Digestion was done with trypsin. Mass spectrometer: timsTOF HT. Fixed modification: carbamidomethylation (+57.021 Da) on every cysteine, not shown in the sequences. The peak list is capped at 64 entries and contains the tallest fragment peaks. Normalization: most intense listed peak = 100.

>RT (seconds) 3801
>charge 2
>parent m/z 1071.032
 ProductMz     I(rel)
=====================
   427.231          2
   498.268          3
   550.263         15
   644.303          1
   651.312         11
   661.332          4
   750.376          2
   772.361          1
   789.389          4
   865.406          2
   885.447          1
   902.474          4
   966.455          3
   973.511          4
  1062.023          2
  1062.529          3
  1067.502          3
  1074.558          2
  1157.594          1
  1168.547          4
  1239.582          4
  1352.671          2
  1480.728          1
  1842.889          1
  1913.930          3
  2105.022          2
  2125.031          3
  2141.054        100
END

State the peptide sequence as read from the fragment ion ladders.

The neutral mass of the precursor (m/z 1071.032, 2+) is 2140.049 Da.

y ladder, starting at 19.018 for water plus a proton, read from the C-terminus:
y? 550.263: +531.245 = an unread stretch
y? 651.312: +101.049 = T
y? 750.376: +99.064 = V
y? 865.406: +115.030 = D
y? 966.455: +101.049 = T
y? 1067.502: +101.047 = T
y? 1168.547: +101.045 = T
y? 1239.582: +71.035 = A
y? 1352.671: +113.089 = L/I
y? 1480.728: +128.057 = Q
y? 1842.889: +362.161 = an unread stretch
y? 1913.930: +71.041 = A
From the final y ion to the whole peptide (MH+): 227.13 = tentatively A + R, or L/I + N, or Q + V, order unknown

b series, read from the N-terminus, starting from a proton (1.007):
b? 427.231: +426.224 = an unread stretch
b? 498.268: +71.037 = A
b? 661.332: +163.064 = Y
b? 789.389: +128.057 = Q
b? 902.474: +113.085 = L/I
b? 973.511: +71.037 = A
b? 1074.558: +101.047 = T

Between the cleavages of b 427.231 and y 1842.889, by the precursor mass: 128.06 = Q

These singly charged ions give only part of the sequence: [227.13 Da]AQAYQLATTTDVT[531.245 Da]. Each L may be isoleucine.

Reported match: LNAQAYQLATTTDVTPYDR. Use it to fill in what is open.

227.13: LN, 227.127 by calculation
531.245: PYDR, 531.244 by calculation
Peptide mass: 2140.044 Da (calculated).

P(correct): 99%
Peak labels:
550.263: y4
651.312: y5
750.376: y6
865.406: y7
966.455: y8
1067.502: y9
1168.547: y10
1239.582: y11
1352.671: y12
1480.728: y13
1842.889: y16
1913.930: y17
427.231: b4
498.268: b5
661.332: b6
789.389: b7
902.474: b8
973.511: b9
1074.558: b10
644.303: b6-NH3
772.361: b7-NH3
885.447: b8-NH3
1157.594: b11-H2O
1062.023: prec-H2O 2+
2141.054: prec
1062.529: prec-H2O 2+ isotope